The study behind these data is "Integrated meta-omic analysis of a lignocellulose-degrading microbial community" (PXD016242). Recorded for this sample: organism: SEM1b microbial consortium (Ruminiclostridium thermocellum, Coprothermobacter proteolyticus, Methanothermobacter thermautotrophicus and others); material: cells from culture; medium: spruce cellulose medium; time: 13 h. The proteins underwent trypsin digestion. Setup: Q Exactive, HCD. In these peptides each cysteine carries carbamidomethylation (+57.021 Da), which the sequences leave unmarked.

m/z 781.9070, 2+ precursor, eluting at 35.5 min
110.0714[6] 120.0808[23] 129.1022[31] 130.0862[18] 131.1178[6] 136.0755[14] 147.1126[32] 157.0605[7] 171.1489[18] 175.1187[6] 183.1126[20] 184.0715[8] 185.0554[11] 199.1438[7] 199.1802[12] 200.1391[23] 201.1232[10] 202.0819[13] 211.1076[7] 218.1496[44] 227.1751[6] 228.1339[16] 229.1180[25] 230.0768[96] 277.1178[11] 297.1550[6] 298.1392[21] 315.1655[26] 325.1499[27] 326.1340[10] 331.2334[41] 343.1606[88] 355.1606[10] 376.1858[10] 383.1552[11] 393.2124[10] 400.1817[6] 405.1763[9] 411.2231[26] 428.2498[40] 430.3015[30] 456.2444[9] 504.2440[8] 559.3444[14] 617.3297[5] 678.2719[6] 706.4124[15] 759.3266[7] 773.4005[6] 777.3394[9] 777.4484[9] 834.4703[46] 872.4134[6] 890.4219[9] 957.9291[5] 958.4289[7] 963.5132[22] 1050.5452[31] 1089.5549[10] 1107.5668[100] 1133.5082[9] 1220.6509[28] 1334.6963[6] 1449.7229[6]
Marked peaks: 147.1126 [y1 +K] | 218.1496 [y2 +A] | 331.2334 [y3 +L] | 430.3015 [y4 +V] | 559.3444 [y5 +E] | 706.4124 [y6 +F] | 777.4484 [y7 +A] | 834.4703 [y8 +G] | 963.5132 [y9 +E] | 1050.5452 [y10 +S] | 1107.5668 [y11 +G] | 1220.6509 [y12 +L] | 1334.6963 [y13 +N] | 1449.7229 [y14 +N[+0.9840]] | 229.1180 [b2 +LN[+0.9840]] | 343.1606 [b3 +N] | 456.2444 [b4 +L] | 1133.5082 [b11] | 129.1022 [y1-H2O] | 130.0862 [y1-NH3] | 200.1391 [y2-H2O] | 1089.5549 [y11-H2O] | 211.1076 [b2-H2O] | 325.1499 [b3-H2O] | 326.1340 [b3-NH3] | 201.1232 [a2] | 315.1655 [a3] | 428.2498 [a4] | 202.0819 [int(N[+0.9840]N-CO)] | 228.1339 [int(NL)] | 230.0768 [int(N[+0.9840]N)] | 277.1178 [int(FE)] | 376.1858 [int(FEV)] | 400.1817 [int(N[+0.9840]NLG)] | 405.1763 [int(EGAF)] | 120.0808 [imm. F]
Hits:
#1 LN[+0.9840]NLGSEGAFEVLAK, 0.80
#2 LNN[+0.9840]LGSEGAFEVLAK, 0.15
From protein: Aminotransferase (COPRO5265_1194, B5Y9Q5)
Protein positions: 8-22
Precursor neutral mass: 1561.799 Da